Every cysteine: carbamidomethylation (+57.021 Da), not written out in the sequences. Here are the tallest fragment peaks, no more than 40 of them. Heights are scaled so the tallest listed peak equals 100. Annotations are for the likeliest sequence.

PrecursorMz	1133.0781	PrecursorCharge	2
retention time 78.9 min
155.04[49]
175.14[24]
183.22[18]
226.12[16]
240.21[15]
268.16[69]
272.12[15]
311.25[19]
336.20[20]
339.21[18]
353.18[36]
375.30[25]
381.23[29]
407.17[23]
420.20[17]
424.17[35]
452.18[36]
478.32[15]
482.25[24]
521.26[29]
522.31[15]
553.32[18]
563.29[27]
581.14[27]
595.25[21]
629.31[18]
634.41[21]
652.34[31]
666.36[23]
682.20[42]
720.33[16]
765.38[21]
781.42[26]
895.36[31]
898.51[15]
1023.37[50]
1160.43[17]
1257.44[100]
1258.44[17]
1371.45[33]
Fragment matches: 175.14 -> y1 +R, 375.30 -> y3 +SL, 682.20 -> y5 +CF, 781.42 -> y6 +V, 895.36 -> y7 +N, 1023.37 -> y8 +Q, 1160.43 -> y9 +H, 1257.44 -> y10 +P, 629.31 -> y10 2+, 1371.45 -> y11 +N, 155.04 -> b2 +GP, 268.16 -> b3 +L, 381.23 -> b4 +L, 452.18 -> b5 +A, 581.14 -> b6 +E, 652.34 -> b7 +A, 765.38 -> b8 +L, 898.51 -> y15-H2O 2+, 563.29 -> b6-H2O, 634.41 -> b7-H2O, 240.21 -> a3, 353.18 -> a4, 424.17 -> a5, 553.32 -> a6, 1258.44 -> y10 isotope
Best match: GPLLAEALENPHQNVCFSLR (prob. 99%)
Modifications: only the fixed ones
Molecular formula: C99H157N29O30S
Calculated mass: 2264.1372 Da
Precursor mass error: +2.0 ppm
Intensity explained: 74%
Bonds covered: 16 of 19
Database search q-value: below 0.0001
Source protein: Putative virion structural protein 23 (SPN3US_0245, G5DEY8)
Protein positions: 136-155
Taxon: Salmonella phage

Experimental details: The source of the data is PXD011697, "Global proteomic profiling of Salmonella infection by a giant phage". Source organism: Salmonella phage SPN3US. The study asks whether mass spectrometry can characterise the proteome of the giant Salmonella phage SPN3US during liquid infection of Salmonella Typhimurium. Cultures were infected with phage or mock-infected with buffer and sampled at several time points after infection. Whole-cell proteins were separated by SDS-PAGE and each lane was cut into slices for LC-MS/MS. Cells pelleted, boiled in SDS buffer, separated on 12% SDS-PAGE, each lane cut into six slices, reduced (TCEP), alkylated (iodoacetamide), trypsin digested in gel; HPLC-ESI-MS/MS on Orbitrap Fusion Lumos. Recorded for this sample: material: cells; medium: M9CA medium with glucose. Digestion enzyme: trypsin. MS used: Orbitrap Fusion Lumos. Fragments were measured at unit resolution, so match them within 0.5 m/z.